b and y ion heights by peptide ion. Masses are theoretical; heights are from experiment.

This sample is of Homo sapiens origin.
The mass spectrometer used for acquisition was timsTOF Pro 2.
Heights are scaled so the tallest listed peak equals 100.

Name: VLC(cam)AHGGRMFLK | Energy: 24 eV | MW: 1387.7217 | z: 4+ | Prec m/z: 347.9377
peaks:
376.22,23 y6(2+)
407.27,100 y3
473.26,68 y8(2+)
538.31,74 y4
588.79,40 y10(2+)
808.45,77 y7
945.51,45 y8
END

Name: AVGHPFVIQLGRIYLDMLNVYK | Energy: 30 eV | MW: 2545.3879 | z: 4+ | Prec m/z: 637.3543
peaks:
310.18,27 y2
365.19,41 b4
409.24,16 y3
475.27,38 b9(2+)
523.29,35 y4
609.31,27 b6
636.37,37 y5
638.37,51 b12(2+)
694.91,41 b13(2+)
708.38,100 b7
714.39,23 y11(2+)
742.90,3 y12(2+)
767.41,11 y6
776.44,18 b14(2+)
799.44,88 y13(2+)
821.47,23 b8
832.99,73 b15(2+)
863.47,82 y14(2+)
882.44,19 y7
890.50,86 b16(2+)
920.01,42 y15(2+)
949.53,22 b9
956.02,34 b17(2+)
1012.56,31 b18(2+)
1091.61,30 y18(2+)
1271.67,20 y10
END

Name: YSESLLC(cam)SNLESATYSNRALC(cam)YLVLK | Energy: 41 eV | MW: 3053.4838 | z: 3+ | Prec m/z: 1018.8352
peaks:
359.27,52 y3
380.15,11 b3
467.18,32 b4
580.26,100 b5
668.87,60 y11(2+)
693.35,79 b6
750.41,31 y12(2+)
800.93,56 y13(2+)
836.45,55 y14(2+)
853.38,42 b7
940.41,30 b8
944.49,67 y16(2+)
1001.03,47 y17(2+)
1054.45,11 b9
1058.05,51 y18(2+)
1101.56,95 y19(2+)
1130.53,54 b20(2+)
1167.54,20 b10
1181.58,67 y20(2+)
1238.12,25 y21(2+)
1292.08,32 b22(2+)
1294.66,35 y22(2+)
1338.18,75 y23(2+)
1402.70,52 y24(2+)
END

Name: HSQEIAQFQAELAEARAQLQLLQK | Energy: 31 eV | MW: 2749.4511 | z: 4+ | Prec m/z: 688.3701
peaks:
333.66,63 b6(2+)
397.69,58 b7(2+)
482.20,53 b4
535.26,23 b9(2+)
570.78,22 b10(2+)
584.86,39 y10(2+)
595.28,74 b5
635.30,28 b11(2+)
666.32,27 b6
684.90,52 y12(2+)
691.84,46 b12(2+)
741.44,36 y13(2+)
794.38,100 b7
805.96,53 y14(2+)
827.40,22 b15(2+)
841.48,69 y15(2+)
905.51,28 y16(2+)
941.45,26 b8
979.05,37 y17(2+)
1069.51,10 b9
1078.59,55 y19(2+)
1140.54,21 b10
1269.59,29 b11
END

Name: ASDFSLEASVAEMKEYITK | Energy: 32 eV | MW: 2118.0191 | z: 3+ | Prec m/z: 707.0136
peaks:
274.10,39 b3
361.24,30 y3
421.17,42 b4
508.20,49 b5
524.31,25 y4
556.79,56 y9(2+)
606.32,47 y10(2+)
621.29,60 b6
649.84,30 y11(2+)
653.35,8 y5
685.36,34 y12(2+)
749.88,40 y13(2+)
781.45,25 y6
806.42,86 y14(2+)
821.37,4 b8
849.93,100 y15(2+)
912.49,48 y7
923.47,52 y16(2+)
980.98,52 y17(2+)
1024.50,52 y18(2+)
1112.57,30 y9
1338.59,41 b13
1369.70,30 y12
END

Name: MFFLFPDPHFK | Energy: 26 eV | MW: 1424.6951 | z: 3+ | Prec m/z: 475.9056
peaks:
279.12,57 b2
294.18,92 y2
370.69,100 y6(2+)
426.18,46 b3
431.24,69 y3
528.29,79 y4
643.32,74 y5
740.37,79 y6
887.44,77 y7
1147.59,49 y9
END

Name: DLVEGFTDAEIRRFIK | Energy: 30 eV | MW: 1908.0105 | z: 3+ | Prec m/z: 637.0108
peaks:
229.12,15 b2
328.19,26 b3
457.23,14 b4
516.82,14 y8(2+)
624.86,30 y10(2+)
698.39,20 y11(2+)
719.47,17 y5
726.90,50 y12(2+)
791.42,100 y13(2+)
840.96,87 y14(2+)
1147.66,8 y9
END

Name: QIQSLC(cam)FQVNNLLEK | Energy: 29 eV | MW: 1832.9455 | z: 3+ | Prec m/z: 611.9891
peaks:
276.16,60 y2
370.21,46 b3
389.24,42 y3
415.24,87 y7(2+)
457.24,45 b4
502.32,52 y4
552.81,76 y9(2+)
570.32,58 b5
616.37,37 y5
730.36,100 b6
730.41,55 y6
829.48,93 y7
877.42,5 b7
957.54,47 y8
1005.48,38 b8
1104.55,49 b9
1104.60,25 y9
1218.59,18 b10
1264.64,23 y10
1445.72,31 b12
END

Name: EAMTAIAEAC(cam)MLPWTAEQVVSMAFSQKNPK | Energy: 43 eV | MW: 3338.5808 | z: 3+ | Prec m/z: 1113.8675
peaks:
433.18,64 b4
504.21,100 b5
617.30,54 b6
618.82,64 y11(2+)
688.33,43 b7
817.38,38 b8
888.41,28 b9
1024.52,35 y18(2+)
1048.44,65 b10
1081.06,63 y19(2+)
1146.58,72 y20(2+)
1179.48,25 b11
1226.59,39 y21(2+)
1236.64,47 y11
1262.11,63 y22(2+)
1292.57,42 b12
1326.63,51 y23(2+)
1362.15,57 y24(2+)
1418.70,46 y25(2+)
1454.21,29 y26(2+)
END

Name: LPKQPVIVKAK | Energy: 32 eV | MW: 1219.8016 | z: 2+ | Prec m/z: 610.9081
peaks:
339.24,41 b3
346.24,100 y3
445.31,79 y4
467.30,90 b4
558.40,52 y5
657.47,29 y6
754.52,29 y7
776.50,62 b7
882.58,34 y8
1003.67,73 b9
1010.67,67 y9
1107.72,71 y10
END

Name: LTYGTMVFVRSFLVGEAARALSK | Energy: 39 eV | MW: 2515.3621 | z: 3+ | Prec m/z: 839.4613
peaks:
215.14,39 b2
435.22,28 b4
451.76,31 y9(2+)
501.29,51 y10(2+)
536.27,70 b5
557.83,67 y11(2+)
574.37,31 y5
628.33,89 b11(2+)
645.40,59 y6
667.31,52 b6
701.86,82 b12(2+)
716.44,65 y7
766.38,44 b7
802.47,61 y15(2+)
836.45,80 b15(2+)
845.48,31 y8
876.00,39 y16(2+)
900.97,59 b16(2+)
902.51,100 y9
913.45,7 b8
925.54,80 y17(2+)
991.06,44 y18(2+)
1001.57,52 y10
1012.52,68 b9
1041.58,68 y19(2+)
1070.09,58 y20(2+)
1114.66,64 y11
1142.12,38 b21(2+)
1151.62,74 y21(2+)
1185.64,34 b22(2+)
1202.15,84 y22(2+)
END